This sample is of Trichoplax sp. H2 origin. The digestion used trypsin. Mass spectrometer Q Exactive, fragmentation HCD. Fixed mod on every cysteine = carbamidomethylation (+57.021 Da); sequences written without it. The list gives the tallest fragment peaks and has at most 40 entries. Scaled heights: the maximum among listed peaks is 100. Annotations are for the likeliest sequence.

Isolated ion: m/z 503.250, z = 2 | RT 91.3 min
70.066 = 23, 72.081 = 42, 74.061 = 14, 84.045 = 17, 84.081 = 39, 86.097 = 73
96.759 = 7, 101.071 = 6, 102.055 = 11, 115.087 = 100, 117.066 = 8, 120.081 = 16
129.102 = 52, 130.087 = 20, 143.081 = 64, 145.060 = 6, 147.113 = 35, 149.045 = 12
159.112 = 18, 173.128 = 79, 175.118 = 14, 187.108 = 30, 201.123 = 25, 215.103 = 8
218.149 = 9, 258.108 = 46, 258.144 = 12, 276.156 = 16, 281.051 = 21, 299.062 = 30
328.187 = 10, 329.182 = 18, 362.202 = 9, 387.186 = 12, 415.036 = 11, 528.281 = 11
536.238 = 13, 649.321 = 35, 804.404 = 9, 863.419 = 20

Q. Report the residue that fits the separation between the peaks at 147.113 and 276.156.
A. The gap equals 129.043 and corresponds to glutamate (E), which has a residue mass of 129.043.

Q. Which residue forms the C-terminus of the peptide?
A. Lysine [K].

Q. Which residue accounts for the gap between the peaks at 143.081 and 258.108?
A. The gap is 115.027, which matches aspartate (D), residue mass 115.027.

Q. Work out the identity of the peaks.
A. 147.113 y1; 276.156 y2; 536.238 y4; 649.321 y5; 863.419 y7; 143.081 b2; 258.108 b3; 129.102 y1-18; 130.087 y1-17; 258.144 y2-18; 387.186 y3-18; 115.087 a2; 187.108 internal DV-28; 215.103 internal DV; 328.187 internal DVL; 72.081 immonium V; 84.045 immonium E-18; 84.081 immonium K-17; 86.097 immonium L/I; 102.055 immonium E

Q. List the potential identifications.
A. {"AADVLMEEK": 0.99}

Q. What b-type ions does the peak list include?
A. b2 and b3.